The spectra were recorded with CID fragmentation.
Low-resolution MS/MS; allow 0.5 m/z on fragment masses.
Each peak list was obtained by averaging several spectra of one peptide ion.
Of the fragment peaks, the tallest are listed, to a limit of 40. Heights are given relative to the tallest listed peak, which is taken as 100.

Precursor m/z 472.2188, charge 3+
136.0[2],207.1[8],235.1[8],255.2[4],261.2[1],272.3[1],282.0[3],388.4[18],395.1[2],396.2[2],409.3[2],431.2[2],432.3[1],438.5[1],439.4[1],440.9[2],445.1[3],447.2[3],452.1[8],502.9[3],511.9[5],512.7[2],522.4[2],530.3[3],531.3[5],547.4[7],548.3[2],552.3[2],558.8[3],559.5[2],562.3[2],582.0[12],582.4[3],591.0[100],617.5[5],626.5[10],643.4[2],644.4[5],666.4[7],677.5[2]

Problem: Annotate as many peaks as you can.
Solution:
511.9	y8++
547.4	y9++
591.0	y10++
626.5	y11++
235.1	b2+
582.0	y10-H2O++
388.4	y10-H2O+++
207.1	a2+

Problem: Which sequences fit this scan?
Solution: YASAEM(ox)SHLFSR - 0.99

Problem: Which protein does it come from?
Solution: Adenylosuccinate lyase (ade8, O60105), residues 15 to 26.

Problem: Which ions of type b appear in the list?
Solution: b2.

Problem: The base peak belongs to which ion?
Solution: m/z 591.0, ion y10++, the last 10 residues (SAEMSHLFSR), charge 2+.